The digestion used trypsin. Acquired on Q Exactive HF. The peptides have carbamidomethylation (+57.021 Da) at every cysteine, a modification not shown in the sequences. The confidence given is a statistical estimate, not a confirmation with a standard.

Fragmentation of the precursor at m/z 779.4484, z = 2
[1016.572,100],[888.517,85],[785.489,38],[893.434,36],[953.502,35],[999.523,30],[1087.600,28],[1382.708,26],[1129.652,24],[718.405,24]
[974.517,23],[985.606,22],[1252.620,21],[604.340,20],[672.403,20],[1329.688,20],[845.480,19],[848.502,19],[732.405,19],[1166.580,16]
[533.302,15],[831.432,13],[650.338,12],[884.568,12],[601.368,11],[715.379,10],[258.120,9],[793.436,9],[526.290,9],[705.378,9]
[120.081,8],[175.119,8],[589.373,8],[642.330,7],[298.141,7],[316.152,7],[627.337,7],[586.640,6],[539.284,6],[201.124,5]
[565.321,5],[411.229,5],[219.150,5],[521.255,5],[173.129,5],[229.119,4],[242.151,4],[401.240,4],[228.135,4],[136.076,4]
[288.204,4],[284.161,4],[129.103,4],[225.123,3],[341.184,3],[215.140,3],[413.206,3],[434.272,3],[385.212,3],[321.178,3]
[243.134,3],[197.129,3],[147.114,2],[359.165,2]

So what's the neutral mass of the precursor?
The calculation (m/z − 1.00728) × 2 returns 1556.882 Da.

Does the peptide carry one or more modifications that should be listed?
No modification to report.

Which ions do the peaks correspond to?
ion	m/z
y1 +R	175.12
y2 +L	288.20
y5 +SIT	589.37
y6 +E	718.41
y8 +GI	888.52
y9 +Q	1016.57
y10 +L	1129.65
b2 +ID	229.12
b3 +S	316.15
b3-H2O	298.14
b4-H2O	411.23
a2	201.12

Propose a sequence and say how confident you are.
IDSLLQGIESITLR
Reliability: 0.99